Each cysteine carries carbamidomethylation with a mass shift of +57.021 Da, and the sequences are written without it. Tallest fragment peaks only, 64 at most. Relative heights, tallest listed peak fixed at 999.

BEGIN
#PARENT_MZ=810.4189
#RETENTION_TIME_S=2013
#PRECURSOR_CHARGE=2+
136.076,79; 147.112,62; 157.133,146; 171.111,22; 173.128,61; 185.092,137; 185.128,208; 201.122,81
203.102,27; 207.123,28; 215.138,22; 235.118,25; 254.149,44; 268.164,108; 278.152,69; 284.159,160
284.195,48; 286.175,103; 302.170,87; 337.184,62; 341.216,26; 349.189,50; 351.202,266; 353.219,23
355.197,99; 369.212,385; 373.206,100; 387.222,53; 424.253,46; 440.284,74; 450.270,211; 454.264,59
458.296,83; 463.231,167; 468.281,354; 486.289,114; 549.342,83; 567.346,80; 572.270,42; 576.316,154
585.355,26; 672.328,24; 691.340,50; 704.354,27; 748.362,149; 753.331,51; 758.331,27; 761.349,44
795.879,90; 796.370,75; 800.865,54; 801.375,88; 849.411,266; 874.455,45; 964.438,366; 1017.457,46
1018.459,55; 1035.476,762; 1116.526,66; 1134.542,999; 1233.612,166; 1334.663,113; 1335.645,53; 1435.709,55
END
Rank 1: ALTTVVADTGDINAMK (prob. 0.99)
Elemental formula: C68H118N18O25S
Theoretical neutral mass: 1618.8236 Da
Error: -0.2 ppm
Explained intensity: 76%
Bonds covered: 14 of 15
From protein: Transaldolase (NEZAVI_LOCUS4830, A0A9P0H0C2)
Residues: 12-27
Observed mass: 1618.823 Da
Peak identities:
mz,ion
147.112,y1 +K
278.152,y2 +M
349.189,y3 +A
463.231,y4 +N
576.316,y5 +I
691.340,y6 +D
748.362,y7 +G
849.411,y8 +T
964.438,y9 +D
1035.476,y10 +A
1134.542,y11 +V
1233.612,y12 +V
1334.663,y13 +T
1435.709,y14 +T
185.128,b2 +AL
286.175,b3 +T
387.222,b4 +T
486.289,b5 +V
585.355,b6 +V
1017.457,y10-H2O
1116.526,y11-H2O
268.164,b3-H2O
369.212,b4-H2O
468.281,b5-H2O
567.346,b6-H2O
157.133,a2
458.296,a5
171.111,int(VA)
173.128,int(TV-CO)
185.092,int(TT-H2O)
201.122,int(TV)
203.102,int(TT)
215.138,int(LT)
284.159,int(TTV-H2O)
302.170,int(TTV)
1018.459,y10-H2O M+1

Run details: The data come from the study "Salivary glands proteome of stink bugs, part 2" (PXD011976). Organism of origin: Nezara viridula. Salivary glands from four mature females dissected, crushed and sonicated in extraction buffer; reduced, alkylated, cleaned up with a 2D Clean-Up Kit, digested in solution with trypsin; LC-MS/MS on Q Exactive Plus, positive ion mode. The protein sample was treated with trypsin for digestion. Spectra were acquired on Q Exactive Plus.